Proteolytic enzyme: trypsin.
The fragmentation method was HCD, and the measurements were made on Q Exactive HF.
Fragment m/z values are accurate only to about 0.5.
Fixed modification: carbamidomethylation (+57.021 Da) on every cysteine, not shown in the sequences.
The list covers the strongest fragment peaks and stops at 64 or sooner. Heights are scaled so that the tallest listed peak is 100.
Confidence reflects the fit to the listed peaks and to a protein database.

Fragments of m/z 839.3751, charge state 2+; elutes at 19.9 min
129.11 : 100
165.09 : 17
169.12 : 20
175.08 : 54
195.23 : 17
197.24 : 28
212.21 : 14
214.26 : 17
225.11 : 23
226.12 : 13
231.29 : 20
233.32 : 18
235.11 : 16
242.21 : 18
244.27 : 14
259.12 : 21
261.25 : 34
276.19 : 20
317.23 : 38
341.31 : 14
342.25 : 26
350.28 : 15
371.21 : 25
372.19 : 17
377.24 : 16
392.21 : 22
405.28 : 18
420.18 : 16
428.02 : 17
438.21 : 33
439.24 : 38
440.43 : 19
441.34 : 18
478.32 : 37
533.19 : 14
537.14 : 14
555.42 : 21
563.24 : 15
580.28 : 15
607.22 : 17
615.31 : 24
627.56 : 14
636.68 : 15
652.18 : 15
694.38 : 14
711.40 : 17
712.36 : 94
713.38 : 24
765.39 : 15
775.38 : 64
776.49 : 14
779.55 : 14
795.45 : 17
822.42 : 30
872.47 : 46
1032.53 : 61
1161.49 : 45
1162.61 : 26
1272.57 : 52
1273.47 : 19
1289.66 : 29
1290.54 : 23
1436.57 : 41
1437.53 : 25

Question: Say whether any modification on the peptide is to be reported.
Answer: No, there is none to report.

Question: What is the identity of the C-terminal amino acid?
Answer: Arginine [R].

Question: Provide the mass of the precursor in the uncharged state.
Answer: 1676.736 Da, where the mass equals 2 times (m/z − 1.00728).

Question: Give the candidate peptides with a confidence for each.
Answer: {"KLFQECCPHSTDR": 0.99}

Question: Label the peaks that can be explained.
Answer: [(175.08, "y1"), (214.26, "a2"), (225.11, "b2-NH3"), (242.21, "b2"), (371.21, "b3-H2O"), (478.32, "y4"), (615.31, "y5"), (694.38, "y6-H2O"), (712.36, "y6"), (713.38, "y6+i"), (775.38, "y12(2+)"), (872.47, "y7"), (1032.53, "y8"), (1161.49, "y9"), (1162.61, "y9+i"), (1289.66, "y10"), (1290.54, "y10+i"), (1436.57, "y11"), (1437.53, "y11+i")]

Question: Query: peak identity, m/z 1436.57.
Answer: m/z 1436.57 = y11; the last 11 residues (FQECCPHSTDR), charge 1+.

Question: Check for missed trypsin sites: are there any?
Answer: Yes, 1: after K1.

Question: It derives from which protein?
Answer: Heterogeneous nuclear ribonucleoprotein K (HNRNPK, P61978), residues 179 to 191.

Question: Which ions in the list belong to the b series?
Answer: b2.